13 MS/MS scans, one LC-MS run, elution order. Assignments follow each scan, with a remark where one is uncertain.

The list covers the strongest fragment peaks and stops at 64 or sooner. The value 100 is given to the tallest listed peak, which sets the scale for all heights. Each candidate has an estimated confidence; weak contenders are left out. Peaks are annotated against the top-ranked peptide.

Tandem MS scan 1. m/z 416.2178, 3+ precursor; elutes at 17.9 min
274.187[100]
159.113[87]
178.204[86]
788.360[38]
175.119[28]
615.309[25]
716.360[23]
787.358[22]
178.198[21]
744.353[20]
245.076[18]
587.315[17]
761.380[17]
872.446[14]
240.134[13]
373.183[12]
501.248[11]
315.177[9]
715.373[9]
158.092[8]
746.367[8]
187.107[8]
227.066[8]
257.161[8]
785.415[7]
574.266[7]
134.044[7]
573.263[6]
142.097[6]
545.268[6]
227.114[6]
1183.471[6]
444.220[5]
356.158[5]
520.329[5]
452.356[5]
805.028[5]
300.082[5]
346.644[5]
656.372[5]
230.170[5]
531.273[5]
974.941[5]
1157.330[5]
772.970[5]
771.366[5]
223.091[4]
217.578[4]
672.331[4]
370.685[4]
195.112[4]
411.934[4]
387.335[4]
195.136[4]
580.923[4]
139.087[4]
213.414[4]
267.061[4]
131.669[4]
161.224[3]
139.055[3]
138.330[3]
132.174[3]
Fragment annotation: nothing assigned
Candidates, best first: unknown
Observed mass: 1245.632 Da

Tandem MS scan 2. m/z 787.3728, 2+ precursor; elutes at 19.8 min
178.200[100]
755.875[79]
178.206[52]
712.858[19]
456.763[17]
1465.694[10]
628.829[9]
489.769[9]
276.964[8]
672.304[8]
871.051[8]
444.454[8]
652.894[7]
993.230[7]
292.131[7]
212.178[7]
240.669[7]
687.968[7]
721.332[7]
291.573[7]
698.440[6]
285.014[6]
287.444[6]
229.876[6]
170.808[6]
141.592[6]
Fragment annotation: nothing assigned
Candidates, best first: unknown
Observed mass: 1572.731 Da

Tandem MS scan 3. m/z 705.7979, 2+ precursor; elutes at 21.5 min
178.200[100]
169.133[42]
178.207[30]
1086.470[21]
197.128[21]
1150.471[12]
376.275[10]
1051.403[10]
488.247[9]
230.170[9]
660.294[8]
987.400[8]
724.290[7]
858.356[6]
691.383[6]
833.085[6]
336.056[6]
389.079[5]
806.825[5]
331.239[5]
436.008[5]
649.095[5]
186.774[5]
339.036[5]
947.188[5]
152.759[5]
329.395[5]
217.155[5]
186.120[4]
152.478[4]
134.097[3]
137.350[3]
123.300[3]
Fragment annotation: nothing assigned
Candidates, best first: none found
Observed mass: 1409.581 Da

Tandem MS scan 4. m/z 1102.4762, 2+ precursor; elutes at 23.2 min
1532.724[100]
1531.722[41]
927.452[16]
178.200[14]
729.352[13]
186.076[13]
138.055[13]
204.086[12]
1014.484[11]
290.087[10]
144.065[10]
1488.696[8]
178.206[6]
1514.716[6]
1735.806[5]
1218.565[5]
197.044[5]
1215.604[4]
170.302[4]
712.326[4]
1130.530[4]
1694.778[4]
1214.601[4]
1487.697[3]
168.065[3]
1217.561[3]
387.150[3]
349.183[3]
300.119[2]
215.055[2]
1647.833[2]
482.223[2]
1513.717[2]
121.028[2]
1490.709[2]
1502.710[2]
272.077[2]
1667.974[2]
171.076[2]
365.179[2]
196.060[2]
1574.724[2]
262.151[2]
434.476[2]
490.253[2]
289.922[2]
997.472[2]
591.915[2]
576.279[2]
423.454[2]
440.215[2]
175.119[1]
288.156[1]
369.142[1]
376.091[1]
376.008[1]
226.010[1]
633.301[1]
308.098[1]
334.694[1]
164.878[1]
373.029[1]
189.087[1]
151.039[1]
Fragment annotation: nothing assigned
Candidates, best first: no reliable match
Observed mass: 2202.938 Da

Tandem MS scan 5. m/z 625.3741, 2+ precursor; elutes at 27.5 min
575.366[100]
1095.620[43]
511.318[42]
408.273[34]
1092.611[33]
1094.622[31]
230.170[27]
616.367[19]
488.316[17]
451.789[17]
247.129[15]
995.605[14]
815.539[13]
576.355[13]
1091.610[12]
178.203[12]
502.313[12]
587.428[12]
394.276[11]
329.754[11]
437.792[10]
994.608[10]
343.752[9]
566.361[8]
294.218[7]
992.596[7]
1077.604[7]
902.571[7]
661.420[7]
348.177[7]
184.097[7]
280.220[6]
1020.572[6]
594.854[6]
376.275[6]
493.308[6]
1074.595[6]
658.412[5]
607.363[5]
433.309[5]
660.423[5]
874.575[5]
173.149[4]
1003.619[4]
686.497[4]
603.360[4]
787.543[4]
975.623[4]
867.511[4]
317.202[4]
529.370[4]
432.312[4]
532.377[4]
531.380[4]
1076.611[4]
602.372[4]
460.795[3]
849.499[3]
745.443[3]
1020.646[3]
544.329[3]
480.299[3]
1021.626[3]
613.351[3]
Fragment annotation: nothing assigned
Candidates, best first: no confident match
Observed mass: 1248.734 Da

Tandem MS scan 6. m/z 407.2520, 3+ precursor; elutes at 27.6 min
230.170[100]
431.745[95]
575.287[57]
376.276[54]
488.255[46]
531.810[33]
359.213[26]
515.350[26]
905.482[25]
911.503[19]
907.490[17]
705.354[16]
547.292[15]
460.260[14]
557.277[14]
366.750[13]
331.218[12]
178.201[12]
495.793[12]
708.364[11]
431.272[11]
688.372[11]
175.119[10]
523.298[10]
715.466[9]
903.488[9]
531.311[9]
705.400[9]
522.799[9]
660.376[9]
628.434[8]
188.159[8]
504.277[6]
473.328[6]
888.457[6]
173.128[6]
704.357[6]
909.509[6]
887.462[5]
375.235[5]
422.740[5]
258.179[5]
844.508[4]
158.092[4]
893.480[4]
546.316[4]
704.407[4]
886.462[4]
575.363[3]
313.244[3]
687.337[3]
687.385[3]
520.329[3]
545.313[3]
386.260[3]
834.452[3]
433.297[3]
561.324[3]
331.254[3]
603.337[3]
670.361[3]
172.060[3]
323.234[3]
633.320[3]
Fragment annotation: nothing assigned
Candidates, best first: none found
Observed mass: 1218.734 Da

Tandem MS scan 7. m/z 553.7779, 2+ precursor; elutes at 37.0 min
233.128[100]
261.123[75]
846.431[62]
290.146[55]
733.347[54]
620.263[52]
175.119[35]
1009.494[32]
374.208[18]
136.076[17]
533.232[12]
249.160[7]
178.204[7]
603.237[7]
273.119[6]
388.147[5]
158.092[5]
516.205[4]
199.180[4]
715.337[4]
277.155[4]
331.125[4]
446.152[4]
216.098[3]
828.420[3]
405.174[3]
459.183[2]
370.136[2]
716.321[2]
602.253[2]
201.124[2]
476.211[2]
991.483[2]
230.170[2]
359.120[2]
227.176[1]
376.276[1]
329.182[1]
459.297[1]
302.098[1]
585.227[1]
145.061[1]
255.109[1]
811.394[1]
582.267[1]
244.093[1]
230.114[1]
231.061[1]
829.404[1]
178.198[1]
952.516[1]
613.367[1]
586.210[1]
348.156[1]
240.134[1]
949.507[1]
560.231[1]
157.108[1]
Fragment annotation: nothing assigned
Candidates, best first: unidentified
Observed mass: 1105.541 Da

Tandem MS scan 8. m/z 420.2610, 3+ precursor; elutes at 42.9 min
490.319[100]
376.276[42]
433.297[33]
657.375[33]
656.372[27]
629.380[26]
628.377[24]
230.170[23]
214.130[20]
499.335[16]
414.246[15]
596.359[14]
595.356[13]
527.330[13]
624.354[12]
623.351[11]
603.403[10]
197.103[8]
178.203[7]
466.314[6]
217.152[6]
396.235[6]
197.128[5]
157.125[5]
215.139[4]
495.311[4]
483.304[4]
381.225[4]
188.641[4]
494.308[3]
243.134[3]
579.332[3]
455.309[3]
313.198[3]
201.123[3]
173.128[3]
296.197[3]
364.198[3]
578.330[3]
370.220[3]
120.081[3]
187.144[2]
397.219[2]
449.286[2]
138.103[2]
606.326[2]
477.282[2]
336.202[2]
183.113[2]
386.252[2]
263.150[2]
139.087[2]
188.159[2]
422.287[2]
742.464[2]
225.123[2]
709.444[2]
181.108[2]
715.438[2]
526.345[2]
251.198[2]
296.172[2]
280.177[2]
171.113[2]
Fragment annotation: nothing assigned
Candidates, best first: no confident match
Observed mass: 1257.761 Da

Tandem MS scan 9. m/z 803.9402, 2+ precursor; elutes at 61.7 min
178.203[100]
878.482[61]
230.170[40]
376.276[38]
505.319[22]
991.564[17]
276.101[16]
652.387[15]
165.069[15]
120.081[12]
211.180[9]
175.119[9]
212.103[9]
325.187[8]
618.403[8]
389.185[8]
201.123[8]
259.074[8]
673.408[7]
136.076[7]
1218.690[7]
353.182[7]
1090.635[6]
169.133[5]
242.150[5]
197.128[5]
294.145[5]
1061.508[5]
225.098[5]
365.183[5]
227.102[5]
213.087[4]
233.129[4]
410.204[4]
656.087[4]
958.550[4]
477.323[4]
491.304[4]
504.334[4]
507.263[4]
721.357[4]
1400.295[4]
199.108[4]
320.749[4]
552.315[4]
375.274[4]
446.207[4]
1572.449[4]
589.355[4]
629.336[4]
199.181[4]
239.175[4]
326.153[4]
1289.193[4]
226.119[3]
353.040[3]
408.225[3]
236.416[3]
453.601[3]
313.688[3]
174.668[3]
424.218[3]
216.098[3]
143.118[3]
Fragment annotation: nothing assigned
Candidates, best first: no reliable match
Observed mass: 1605.866 Da

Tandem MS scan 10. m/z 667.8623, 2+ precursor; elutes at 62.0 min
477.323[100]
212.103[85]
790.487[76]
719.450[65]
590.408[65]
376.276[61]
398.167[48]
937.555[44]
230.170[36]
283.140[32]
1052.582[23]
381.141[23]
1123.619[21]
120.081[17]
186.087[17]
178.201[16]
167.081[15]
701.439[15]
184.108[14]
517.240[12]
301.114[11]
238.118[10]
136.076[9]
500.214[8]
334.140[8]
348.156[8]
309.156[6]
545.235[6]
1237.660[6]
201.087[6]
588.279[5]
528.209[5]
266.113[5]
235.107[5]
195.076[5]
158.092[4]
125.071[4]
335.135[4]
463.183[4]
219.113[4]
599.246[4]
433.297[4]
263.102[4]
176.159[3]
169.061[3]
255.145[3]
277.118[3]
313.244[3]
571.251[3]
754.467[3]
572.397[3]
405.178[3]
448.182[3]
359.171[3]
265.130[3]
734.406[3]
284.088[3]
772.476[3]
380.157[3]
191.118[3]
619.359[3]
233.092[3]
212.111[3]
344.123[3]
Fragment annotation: nothing assigned
Candidates, best first: no confident match
Observed mass: 1333.710 Da

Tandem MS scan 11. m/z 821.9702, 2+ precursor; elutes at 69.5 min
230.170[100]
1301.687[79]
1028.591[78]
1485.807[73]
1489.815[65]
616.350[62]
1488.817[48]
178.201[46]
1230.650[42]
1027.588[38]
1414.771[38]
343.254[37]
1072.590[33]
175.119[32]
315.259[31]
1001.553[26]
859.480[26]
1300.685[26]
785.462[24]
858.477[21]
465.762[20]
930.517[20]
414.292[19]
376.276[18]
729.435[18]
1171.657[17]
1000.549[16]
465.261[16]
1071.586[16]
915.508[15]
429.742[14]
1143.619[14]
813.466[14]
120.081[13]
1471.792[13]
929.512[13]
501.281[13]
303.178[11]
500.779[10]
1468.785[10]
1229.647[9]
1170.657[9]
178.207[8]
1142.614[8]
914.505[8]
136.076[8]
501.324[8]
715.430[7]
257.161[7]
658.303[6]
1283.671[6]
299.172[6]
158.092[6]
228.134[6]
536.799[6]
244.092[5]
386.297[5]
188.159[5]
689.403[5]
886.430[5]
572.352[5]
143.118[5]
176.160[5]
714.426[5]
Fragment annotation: 175.12 is y1 +R, 572.35 is y5, 714.43 is y7 +AA, 785.46 is y8 +A, 914.51 is y9 +E, 1027.59 is y10 +I, 1142.61 is y11 +D, 1229.65 is y12 +S, 1300.69 is y13 +A, 343.25 is b1 +(tmt)-L, 414.29 is b2 +A, 501.32 is b3 +S, 616.35 is b4 +D, 729.44 is b5 +I, 858.48 is b6 +E, 929.51 is b7 +A, 1000.55 is b8 +A, 1071.59 is b9 +A, 1170.66 is b10 +V, 158.09 is y1-NH3, 257.16 is y2-NH3, 315.26 is a1, 386.30 is a2, 299.17 is internal AVQ, 230.17 is tag ion
Candidates, best first:
  (tmt)-LASDIEAAAVQAVR	near certain, 99%
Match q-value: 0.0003
Observed mass: 1641.926 Da

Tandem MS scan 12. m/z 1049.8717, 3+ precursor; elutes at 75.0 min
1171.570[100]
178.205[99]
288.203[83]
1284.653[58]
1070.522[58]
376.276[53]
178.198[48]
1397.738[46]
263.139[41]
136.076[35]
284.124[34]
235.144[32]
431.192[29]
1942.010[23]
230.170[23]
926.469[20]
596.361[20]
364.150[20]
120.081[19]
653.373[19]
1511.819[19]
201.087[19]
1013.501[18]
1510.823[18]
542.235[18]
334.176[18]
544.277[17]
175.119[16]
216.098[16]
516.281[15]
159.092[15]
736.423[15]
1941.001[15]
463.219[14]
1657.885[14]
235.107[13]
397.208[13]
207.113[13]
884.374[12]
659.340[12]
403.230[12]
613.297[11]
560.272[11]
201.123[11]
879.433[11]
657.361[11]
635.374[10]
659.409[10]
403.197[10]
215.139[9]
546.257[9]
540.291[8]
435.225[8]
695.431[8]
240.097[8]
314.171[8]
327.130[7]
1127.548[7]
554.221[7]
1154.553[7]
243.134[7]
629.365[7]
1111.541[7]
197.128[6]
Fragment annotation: nothing assigned
Candidates, best first: not identified
Observed mass: 3146.593 Da

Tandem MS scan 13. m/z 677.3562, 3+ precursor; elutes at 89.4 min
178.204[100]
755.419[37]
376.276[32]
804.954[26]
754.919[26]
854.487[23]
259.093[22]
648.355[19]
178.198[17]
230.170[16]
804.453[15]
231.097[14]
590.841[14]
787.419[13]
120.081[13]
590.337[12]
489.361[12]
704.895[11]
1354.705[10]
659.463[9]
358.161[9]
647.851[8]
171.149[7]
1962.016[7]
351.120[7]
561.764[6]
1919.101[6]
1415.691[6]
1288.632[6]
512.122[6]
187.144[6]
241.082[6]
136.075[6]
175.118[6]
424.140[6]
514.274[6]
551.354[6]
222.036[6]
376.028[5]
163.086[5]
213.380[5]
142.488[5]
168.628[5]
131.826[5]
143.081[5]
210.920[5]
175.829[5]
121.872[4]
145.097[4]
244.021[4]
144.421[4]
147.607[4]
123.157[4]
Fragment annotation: nothing assigned
Candidates, best first: no confident match
Observed mass: 2029.047 Da

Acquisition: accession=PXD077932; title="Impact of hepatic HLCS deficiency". The specimen is from Mus musculus. Proteins were subjected to digestion with trypsin. The spectra come from Orbitrap Fusion Lumos, and fragmentation was by HCD.